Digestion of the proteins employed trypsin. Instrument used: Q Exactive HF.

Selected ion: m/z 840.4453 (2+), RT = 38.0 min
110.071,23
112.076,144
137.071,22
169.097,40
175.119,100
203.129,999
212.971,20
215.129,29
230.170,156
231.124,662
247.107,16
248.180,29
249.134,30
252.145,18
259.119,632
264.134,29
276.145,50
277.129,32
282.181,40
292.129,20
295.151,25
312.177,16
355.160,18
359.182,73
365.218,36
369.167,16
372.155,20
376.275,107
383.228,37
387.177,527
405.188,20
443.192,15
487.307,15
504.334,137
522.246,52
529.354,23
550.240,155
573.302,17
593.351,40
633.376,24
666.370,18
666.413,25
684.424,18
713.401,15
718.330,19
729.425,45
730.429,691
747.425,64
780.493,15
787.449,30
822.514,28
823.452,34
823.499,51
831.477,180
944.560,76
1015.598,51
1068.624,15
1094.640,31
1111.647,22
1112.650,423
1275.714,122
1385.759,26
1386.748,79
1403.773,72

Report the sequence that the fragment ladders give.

Precursor neutral mass is 1678.876 Da (m/z 840.4453, charge state 2+).

y ions: C-terminus first, starting mass water plus a proton (19.018):
y1 376.275: +357.257 = K(+229.16)
y2 504.334: +128.059 = Q
y3 633.376: +129.042 = E
y4 730.429: +97.053 = P
y5 831.477: +101.048 = T
y6 944.560: +113.083 = L/I
y7 1015.598: +71.038 = A
y8 1112.650: +97.052 = P
y9 1275.714: +163.064 = Y
y10 1403.773: +128.059 = Q
Step from the last y ion to MH+: 276.11 = tentatively E + F, order unknown

b ions, from the N-terminus, starting at a proton (1.007):
b2 277.129: +276.122 = tentatively E + F, order unknown
b3 405.188: +128.059 = Q

These steps get as far as <276.122>QYPALTPEQK[+229.1629], leaving the gaps open. Read L as L or I.

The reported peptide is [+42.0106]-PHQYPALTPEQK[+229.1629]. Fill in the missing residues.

276.122 Da is [+42.0106]-PH, whose residues add up to 276.122.
The whole peptide comes to 1678.888 Da, against 1678.876 measured.

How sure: high, 99%
Labelled peaks: y1 at 376.275 | y2 at 504.334 | y3 at 633.376 | y4 at 730.429 | y5 at 831.477 | y6 at 944.560 | y7 at 1015.598 | y8 at 1112.650 | y9 at 1275.714 | y10 at 1403.773 | b2 at 277.129 | b3 at 405.188 | y2-NH3 at 487.307 | y4-NH3 at 713.401 | y8-H2O at 1094.640 | y10-H2O at 1385.759 | y10-NH3 at 1386.748 | b2-H2O at 259.119 | b3-H2O at 387.177 | b4-H2O at 550.240 | b6-H2O at 718.330 | a1 at 112.076 | a2 at 249.134 | int PA at 169.097 | int QY-CO at 264.134 | int PAL at 282.181 | int QY at 292.129 | int PEQ at 355.160 | int PALT at 383.228 | imm(H) at 110.071 | cleaved tag at 230.170